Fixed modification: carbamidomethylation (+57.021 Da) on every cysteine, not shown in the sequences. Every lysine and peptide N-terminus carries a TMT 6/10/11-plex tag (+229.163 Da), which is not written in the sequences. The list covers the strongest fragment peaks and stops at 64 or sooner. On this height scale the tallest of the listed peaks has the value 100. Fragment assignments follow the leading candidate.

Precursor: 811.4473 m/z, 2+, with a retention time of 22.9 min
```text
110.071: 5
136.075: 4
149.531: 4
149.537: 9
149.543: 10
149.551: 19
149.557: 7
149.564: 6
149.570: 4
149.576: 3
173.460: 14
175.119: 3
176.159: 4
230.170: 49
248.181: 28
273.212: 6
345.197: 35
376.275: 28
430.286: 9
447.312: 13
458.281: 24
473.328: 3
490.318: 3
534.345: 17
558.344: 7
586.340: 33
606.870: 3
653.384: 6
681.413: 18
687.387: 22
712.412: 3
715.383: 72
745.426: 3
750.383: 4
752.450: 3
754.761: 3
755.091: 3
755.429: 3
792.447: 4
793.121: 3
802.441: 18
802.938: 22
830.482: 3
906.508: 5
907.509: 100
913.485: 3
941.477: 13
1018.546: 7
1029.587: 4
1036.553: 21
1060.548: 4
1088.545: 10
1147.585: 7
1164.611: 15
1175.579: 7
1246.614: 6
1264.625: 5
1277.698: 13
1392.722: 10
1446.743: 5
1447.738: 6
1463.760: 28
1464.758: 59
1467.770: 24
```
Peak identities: 376.275 (y1), 447.312 (y2), 534.345 (y3), 681.413 (y4), 907.509 (y6), 1036.553 (y7), 1164.611 (y8), 1277.698 (y9), 345.197 (b1), 458.281 (b2), 586.340 (b3), 715.383 (b4), 941.477 (b6), 1088.545 (b7), 1175.579 (b8), 1246.614 (b9), 792.447 (y5-H2O), 1018.546 (y7-H2O), 1147.585 (y8-NH3), 430.286 (a2), 558.344 (a3), 687.387 (a4), 913.485 (a6), 1060.548 (a7), 802.441 (prec-H2O++), 802.938 (prec-NH3++), 230.170 (tag ion)
Candidates, best first: {"DLQEPEFSAK": "firm, 99%"}
Calculated monoisotopic mass: 1620.8765 Da; Share of listed intensity explained: 65%; Bonds covered: 8 of 9; Source protein: Histamine N-methyltransferase (HNMT, P50135); Position in protein: 265-274; Taxon: Homo sapiens; Order taken from the database: P5-E6

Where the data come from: Species sampled: Homo sapiens. Recorded for this sample: material: sperm from semen; clinical group: normal. Protease used: trypsin. MS instrument: Orbitrap Fusion | fragmentation: HCD.